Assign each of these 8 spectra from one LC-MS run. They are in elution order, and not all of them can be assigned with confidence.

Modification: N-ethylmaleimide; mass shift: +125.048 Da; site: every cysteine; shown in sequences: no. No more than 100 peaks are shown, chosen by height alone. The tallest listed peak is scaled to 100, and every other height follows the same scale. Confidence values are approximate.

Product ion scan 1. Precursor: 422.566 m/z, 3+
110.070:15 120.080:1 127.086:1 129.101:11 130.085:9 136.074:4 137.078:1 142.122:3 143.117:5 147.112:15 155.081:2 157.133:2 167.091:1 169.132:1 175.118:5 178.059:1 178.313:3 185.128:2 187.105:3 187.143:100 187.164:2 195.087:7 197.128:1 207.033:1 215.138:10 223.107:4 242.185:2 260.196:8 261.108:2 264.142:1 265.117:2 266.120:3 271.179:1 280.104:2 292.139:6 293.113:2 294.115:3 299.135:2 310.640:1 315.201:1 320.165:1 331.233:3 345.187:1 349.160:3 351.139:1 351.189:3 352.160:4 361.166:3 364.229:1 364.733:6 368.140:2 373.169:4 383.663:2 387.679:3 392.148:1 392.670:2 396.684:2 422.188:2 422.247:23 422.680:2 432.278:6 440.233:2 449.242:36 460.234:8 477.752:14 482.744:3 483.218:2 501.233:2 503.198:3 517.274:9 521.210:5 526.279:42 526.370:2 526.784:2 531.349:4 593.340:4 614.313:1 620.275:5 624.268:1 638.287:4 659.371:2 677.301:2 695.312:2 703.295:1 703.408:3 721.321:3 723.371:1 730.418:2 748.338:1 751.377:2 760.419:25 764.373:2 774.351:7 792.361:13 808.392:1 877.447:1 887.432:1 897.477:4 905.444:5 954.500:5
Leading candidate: TLPGHGGDVTALK
Confidence: 99%
Also possible: none found
Monoisotopic mass: 1264.6776 Da; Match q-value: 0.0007; Precursor neutral mass: 1264.676 Da; Order taken from the database: T1-L2, G6-D8
Ions assigned:
* 147.112 = y1+
* 260.196 = y2+
* 331.233 = y3+
* 432.278 = y4+
* 531.349 = y5+
* 760.419 = y8+
* 897.477 = y9+
* 449.242 = y9++
* 954.500 = y10+
* 477.752 = y10++
* 526.279 = y11++
* 351.189 = y11+++
* 215.138 = b2+
* 129.101 = y1-H2O+
* 130.085 = y1-NH3+
* 242.185 = y2-H2O+
* 440.233 = y9-H2O++
* 517.274 = y11-H2O++
* 197.128 = b2-H2O+
* 187.143 = a2+
* 127.086 = internal PG-CO
* 155.081 = internal PG
* 157.133 = internal AL-CO
* 167.091 = internal GH-CO
* 185.128 = internal AL
* 195.087 = internal GH
* 292.139 = internal PGH
* 349.160 = internal PGHG
* 373.169 = internal GDVT
* 521.210 = internal PGHGGD
* 110.070 = imm H
* 526.784 = y11++ M+1

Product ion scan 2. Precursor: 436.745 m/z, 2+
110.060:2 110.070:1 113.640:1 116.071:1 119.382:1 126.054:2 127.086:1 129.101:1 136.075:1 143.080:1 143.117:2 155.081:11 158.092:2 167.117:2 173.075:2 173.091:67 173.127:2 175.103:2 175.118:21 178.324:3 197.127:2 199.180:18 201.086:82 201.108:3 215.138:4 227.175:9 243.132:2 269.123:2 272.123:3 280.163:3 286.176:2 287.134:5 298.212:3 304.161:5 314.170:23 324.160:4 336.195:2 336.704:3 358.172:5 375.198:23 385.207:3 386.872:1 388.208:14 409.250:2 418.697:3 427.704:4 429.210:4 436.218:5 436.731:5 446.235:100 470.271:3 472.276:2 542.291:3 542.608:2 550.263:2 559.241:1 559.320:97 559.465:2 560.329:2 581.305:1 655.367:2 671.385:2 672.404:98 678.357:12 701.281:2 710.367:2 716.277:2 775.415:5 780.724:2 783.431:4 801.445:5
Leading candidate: AELLAAER
Confidence: 99%
Also possible: none found
Monoisotopic mass: 871.4763 Da; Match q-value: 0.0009; Precursor neutral mass: 871.475 Da; Order taken from the database: none
Ions assigned:
* 175.118 = y1+
* 304.161 = y2+
* 375.198 = y3+
* 446.235 = y4+
* 559.320 = y5+
* 280.163 = y5++
* 672.404 = y6+
* 336.704 = y6++
* 801.445 = y7+
* 201.086 = b2+
* 314.170 = b3+
* 158.092 = y1-NH3+
* 287.134 = y2-NH3+
* 358.172 = y3-NH3+
* 429.210 = y4-NH3+
* 542.291 = y5-NH3+
* 783.431 = y7-H2O+
* 173.091 = a2+
* 286.176 = a3+
* 143.080 = internal AA
* 199.180 = internal LL-CO
* 215.138 = internal EL-CO
* 227.175 = internal LL
* 243.132 = internal EL
* 272.123 = internal AAE
* 298.212 = internal LLA
* 385.207 = internal LAAE

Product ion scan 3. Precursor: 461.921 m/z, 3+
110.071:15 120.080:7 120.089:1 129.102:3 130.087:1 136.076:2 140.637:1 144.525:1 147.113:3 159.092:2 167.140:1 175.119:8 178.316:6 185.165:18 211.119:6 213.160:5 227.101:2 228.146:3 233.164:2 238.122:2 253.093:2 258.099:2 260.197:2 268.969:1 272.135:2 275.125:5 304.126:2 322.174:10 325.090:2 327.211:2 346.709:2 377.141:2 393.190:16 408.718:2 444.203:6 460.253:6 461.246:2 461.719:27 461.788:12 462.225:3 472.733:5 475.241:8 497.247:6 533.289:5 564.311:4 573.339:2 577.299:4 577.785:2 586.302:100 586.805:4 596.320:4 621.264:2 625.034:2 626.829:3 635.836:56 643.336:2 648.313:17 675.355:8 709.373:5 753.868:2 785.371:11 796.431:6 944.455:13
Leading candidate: LVARPGDSLWNR
Confidence: 99%
Also possible: none found
Monoisotopic mass: 1382.7419 Da; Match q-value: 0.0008; Precursor neutral mass: 1382.741 Da; Order taken from the database: A3-R4, P5-D7, W10-N11
Ions assigned:
* 175.119 = y1+
* 475.241 = y3+
* 238.122 = y3++
* 675.355 = y5+
* 944.455 = y8+
* 472.733 = y8++
* 586.302 = y10++
* 635.836 = y11++
* 213.160 = b2+
* 796.431 = b8+
* 272.135 = y2-NH3+
* 577.299 = y10-H2O++
* 577.785 = y10-NH3++
* 626.829 = y11-H2O++
* 596.320 = b11-H2O++
* 185.165 = a2+
* 228.146 = internal AR
* 327.211 = internal VAR
* 159.092 = imm W
* 586.805 = y10++ M+1

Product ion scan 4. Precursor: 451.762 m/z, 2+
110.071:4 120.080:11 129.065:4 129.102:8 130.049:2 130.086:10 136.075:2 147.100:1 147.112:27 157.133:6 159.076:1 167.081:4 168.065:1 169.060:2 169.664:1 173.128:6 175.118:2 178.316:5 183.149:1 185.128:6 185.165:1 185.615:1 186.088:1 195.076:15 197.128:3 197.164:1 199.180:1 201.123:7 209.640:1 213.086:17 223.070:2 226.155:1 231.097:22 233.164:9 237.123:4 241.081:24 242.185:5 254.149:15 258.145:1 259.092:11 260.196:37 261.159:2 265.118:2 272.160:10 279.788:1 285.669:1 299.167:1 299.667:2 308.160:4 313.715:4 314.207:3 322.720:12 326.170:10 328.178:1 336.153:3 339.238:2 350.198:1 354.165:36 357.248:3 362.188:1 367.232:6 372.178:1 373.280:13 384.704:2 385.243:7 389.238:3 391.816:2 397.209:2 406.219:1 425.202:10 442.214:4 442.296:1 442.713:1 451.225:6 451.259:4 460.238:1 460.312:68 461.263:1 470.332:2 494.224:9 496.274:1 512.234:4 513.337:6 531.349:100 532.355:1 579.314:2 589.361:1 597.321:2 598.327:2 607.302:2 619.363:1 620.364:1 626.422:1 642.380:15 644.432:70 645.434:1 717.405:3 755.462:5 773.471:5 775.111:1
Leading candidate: EELASILK
Confidence: 99%
Also possible: none found
Monoisotopic mass: 901.5120 Da; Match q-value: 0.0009; Precursor neutral mass: 901.509 Da; Order taken from the database: none
Ions assigned:
* 147.112 = y1+
* 260.196 = y2+
* 373.280 = y3+
* 460.312 = y4+
* 531.349 = y5+
* 644.432 = y6+
* 322.720 = y6++
* 773.471 = y7+
* 259.092 = b2+
* 372.178 = b3+
* 129.102 = y1-H2O+
* 130.086 = y1-NH3+
* 242.185 = y2-H2O+
* 513.337 = y5-H2O+
* 626.422 = y6-H2O+
* 313.715 = y6-H2O++
* 314.207 = y6-NH3++
* 755.462 = y7-H2O+
* 241.081 = b2-H2O+
* 354.165 = b3-H2O+
* 425.202 = b4-H2O+
* 512.234 = b5-H2O+
* 231.097 = a2+
* 157.133 = internal LA-CO
* 159.076 = internal AS
* 173.128 = internal SI-CO
* 185.128 = internal LA
* 201.123 = internal SI
* 254.149 = internal LAS-H2O
* 272.160 = internal LAS
* 385.243 = internal LASI
* 532.355 = y5+ M+1
* 645.434 = y6+ M+1

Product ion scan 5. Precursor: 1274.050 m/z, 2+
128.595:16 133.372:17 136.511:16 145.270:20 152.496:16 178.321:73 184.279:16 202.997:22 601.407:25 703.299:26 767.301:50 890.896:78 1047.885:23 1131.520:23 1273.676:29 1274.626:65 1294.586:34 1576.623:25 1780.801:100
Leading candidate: ATM(ox)FDNAPPEYYGNLAEQGEEGK
Confidence: 60%
Also possible: none found
Precursor neutral mass: 2546.085 Da
Ions assigned:
* 1131.520 = y11+
* 1294.586 = y12+
* 1780.801 = y16+
* 890.896 = y16++
* 767.301 = b7+
* 703.299 = b7-CH4SO+

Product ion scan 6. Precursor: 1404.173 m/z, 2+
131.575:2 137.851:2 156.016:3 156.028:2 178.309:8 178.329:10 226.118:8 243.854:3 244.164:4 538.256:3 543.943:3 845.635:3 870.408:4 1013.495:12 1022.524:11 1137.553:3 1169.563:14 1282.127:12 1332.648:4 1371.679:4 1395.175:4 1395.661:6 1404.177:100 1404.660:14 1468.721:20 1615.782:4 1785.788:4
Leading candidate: (ac)-TTPQPTNPNAQFPPHDPTAQFSFPK
Confidence: 90%
Also possible: none found
Monoisotopic mass: 2806.3351 Da; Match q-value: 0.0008; Precursor neutral mass: 2806.331 Da; Order taken from the database: P3-Q4, P5-N7, P8-Q11, P14-H15, P17-F23, P24-K25
Ions assigned:
* 244.164 = y2+
* 1022.524 = y9+
* 1137.553 = y10+
* 1371.679 = y12+
* 1468.721 = y13+
* 1615.782 = y14+
* 1013.495 = y18++
* 1169.563 = y21++
* 1282.127 = y23++
* 1332.648 = y24++
* 1785.788 = b16+
* 1395.175 = precursor-H2O++
* 1404.177 = precursor++
* 226.118 = internal PQ

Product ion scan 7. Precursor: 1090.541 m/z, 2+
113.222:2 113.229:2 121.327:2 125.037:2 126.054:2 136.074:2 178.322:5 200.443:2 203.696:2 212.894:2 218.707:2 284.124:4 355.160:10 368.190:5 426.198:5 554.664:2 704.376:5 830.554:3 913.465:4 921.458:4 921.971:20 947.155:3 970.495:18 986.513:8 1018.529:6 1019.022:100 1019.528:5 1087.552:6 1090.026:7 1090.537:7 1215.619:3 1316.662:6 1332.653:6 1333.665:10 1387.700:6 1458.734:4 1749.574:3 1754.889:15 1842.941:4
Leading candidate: (ac)-SGPAAPAQAATQTPFYQIYR
Confidence: 90%
Also possible: none found
Monoisotopic mass: 2179.0698 Da; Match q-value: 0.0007; From protein: Transcription initiation factor IIA subunit 2 (FGENESH: predicted gene_10.39, A0A061ADZ3); Precursor neutral mass: 2179.067 Da; Order taken from the database: S1-P3, P6-Q8, P14-R20
Ions assigned:
* 986.513 = y7+
* 1087.552 = y8+
* 1215.619 = y9+
* 1316.662 = y10+
* 1387.700 = y11+
* 1458.734 = y12+
* 1754.889 = y15+
* 913.465 = y16++
* 284.124 = b3+
* 355.160 = b4+
* 426.198 = b5+
* 1090.537 = precursor++
* 368.190 = internal APAQ
* 136.074 = imm Y

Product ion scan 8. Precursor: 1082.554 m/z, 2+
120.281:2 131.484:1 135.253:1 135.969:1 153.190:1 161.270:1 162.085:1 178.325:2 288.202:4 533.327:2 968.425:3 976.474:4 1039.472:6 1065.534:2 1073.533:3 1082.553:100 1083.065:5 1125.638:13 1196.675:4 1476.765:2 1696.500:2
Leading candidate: LVTASEDDHAPNLLVWDLR
Confidence: 60%
Also possible: none found
Precursor neutral mass: 2163.093 Da
Ions assigned:
* 288.202 = y2+
* 1125.638 = y9+
* 1196.675 = y10+
* 976.474 = y17++
* 968.425 = b9+
* 1039.472 = b10+
* 1082.553 = precursor++

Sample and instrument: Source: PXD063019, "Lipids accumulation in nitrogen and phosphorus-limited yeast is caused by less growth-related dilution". Species in the dataset: Yarrowia lipolytica and Rhodotorula toruloides. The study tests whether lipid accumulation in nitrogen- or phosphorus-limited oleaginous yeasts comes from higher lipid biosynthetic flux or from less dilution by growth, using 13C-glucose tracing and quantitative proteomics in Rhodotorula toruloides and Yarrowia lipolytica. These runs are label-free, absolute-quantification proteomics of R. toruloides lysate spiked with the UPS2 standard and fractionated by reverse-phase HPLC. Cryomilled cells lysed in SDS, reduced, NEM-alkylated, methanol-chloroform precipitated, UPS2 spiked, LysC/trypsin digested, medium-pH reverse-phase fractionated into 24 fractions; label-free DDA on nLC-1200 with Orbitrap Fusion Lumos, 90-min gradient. Sample details: strain: IFO0880; material: cells; method: label-free data-dependent acquisition, Orbitrap Fusion Lumos. The enzyme used for digestion was trypsin. The fragmentation method was HCD.